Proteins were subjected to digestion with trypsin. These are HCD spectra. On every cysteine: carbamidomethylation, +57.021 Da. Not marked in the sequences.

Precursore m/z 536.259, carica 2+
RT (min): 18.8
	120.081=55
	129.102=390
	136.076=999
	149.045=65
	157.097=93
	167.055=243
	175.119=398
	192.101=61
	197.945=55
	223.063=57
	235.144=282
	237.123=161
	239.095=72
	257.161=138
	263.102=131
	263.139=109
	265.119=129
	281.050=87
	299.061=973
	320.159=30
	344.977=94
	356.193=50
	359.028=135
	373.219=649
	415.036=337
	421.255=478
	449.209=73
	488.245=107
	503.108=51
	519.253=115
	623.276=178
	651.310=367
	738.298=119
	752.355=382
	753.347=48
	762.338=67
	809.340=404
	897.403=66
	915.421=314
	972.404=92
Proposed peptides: {"GVYTYDPTR": 0.99}
Modified residues: none; Bond coverage: 6 of 8; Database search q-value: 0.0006; Observed mass: 1070.503 Da
Fragment assignments: a2 129.10, immonium Y 136.08, b2 157.10, y1 175.12, int. VY-CO 235.14, int. YT-CO 237.12, int. VY 263.14, int. YT 265.12, b3 320.16, y3-NH3 356.19, y3 373.22, y7-H2O^2 449.21, y4 488.25, y5 651.31, y6 752.36, b8 897.40, y7 915.42